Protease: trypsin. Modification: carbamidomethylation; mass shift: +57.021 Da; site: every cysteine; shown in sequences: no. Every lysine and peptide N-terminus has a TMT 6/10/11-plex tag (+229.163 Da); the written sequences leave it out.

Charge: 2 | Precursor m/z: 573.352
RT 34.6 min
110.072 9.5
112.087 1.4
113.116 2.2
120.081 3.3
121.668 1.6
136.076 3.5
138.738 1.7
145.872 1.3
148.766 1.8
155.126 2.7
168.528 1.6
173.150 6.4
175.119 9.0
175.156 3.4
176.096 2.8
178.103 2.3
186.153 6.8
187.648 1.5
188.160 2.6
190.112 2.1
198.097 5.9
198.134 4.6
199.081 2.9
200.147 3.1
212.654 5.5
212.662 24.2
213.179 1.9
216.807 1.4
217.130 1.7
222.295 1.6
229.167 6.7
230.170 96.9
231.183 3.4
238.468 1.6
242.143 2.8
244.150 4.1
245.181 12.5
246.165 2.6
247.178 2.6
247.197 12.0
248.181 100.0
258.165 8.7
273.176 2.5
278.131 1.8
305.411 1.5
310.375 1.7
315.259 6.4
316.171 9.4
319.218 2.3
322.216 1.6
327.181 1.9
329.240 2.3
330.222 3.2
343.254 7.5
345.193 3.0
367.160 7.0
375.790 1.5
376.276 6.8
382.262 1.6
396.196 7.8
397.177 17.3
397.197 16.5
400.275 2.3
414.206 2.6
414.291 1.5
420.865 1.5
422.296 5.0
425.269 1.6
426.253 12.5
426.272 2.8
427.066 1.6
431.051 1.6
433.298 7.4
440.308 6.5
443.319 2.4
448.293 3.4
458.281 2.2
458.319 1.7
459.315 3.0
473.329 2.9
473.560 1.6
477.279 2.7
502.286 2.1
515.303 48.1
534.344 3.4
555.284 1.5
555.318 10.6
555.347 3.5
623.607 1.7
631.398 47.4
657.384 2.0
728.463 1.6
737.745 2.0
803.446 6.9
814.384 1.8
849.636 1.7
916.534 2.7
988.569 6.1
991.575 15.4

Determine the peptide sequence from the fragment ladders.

The precursor sits at m/z 573.352 with charge 2+, so the neutral mass is 1144.689 Da.

Series: y; read from: C-terminus; start: water plus a proton (19.018):
y1 376.276: +357.258 = K(+229.16)
y2 433.298: +57.022 = G
y3 534.344: +101.046 = T
y4 631.398: +97.054 = P
y6 803.446: +172.048 = a gap that could be D + G
Subtracting the last y ion from MH+: 342.25 = L/I with the terminal +229.16

b ladder as read from the N-terminus, with a proton (1.007) as the base:
b1 343.254: +342.247 = L/I with the terminal +229.16
b2 400.275: +57.021 = G
b3 515.303: +115.028 = D

The match is IGDPTGK (calculated mass 1144.686 Da). Note that the steps do not separate L from I.

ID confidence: firm, 99%
Annotation:
ion	m/z
cleaved tag	230.170
a1	315.259
b1	343.254
y1	376.276
b2-H2O	382.262
b2	400.275
y2	433.298
b3	515.303
y3	534.344
y4	631.398
y6	803.446